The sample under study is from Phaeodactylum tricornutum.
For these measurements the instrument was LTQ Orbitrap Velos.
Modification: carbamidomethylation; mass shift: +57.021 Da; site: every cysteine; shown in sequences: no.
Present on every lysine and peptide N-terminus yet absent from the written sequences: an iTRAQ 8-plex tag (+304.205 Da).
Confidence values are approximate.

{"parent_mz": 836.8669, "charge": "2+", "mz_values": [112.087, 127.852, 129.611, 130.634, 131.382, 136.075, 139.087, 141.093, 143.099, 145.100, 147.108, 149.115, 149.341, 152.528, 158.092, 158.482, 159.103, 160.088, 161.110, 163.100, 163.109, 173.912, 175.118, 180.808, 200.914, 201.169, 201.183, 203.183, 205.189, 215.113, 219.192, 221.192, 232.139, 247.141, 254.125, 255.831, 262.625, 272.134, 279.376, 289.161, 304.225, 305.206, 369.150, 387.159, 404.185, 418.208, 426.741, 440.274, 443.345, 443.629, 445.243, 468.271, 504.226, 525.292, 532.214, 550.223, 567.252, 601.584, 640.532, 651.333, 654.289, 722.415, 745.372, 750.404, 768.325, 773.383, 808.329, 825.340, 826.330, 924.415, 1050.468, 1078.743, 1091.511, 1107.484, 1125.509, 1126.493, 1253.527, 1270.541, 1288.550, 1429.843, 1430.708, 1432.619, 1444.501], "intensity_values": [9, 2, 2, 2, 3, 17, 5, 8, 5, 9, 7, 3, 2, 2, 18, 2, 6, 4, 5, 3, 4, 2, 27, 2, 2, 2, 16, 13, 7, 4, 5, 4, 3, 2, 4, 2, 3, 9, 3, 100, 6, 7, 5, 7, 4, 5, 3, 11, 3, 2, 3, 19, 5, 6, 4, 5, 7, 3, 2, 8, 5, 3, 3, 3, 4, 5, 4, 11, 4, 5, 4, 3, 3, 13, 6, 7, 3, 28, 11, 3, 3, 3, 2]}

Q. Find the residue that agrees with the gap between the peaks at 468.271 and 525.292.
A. The observed gap, 57.021, agrees with the residue mass of glycine (G), 57.021.

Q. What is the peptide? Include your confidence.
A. YGGS[Phospho]VGNSYDGGR
Confidence: confident

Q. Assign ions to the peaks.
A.
y1 +R 175.118
y2 +G 232.139
y3 +G 289.161
y4 +D 404.185
y5 +Y 567.252
y6 +S 654.289
y7 +N 768.325
y8 +G 825.340
y9 +V 924.415
b1 +Y 468.271
b2 +G 525.292
y1-NH3 158.092
y2-NH3 215.113
y3-NH3 272.134
y4-NH3 387.159
y5-NH3 550.223
y8-NH3 808.329
y11-H3PO4 1050.468
y12-H3PO4 1107.484
b4-H3PO4 651.333
b5-H3PO4 750.404
a1 440.274
immonium R-NH3 112.087
immonium Y 136.075
y8 M+1 826.330

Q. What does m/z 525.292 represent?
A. Ion: b2. m/z: 525.292. Corresponds to the first 2 residues (YG), charge 1+.

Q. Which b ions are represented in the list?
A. b1 and b2.

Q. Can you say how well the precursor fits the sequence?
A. Calc. m/z 836.8671, error -0.3 ppm.

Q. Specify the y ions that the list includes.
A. y1, y2, y3, y4, y5, y6, y7, y8 and y9.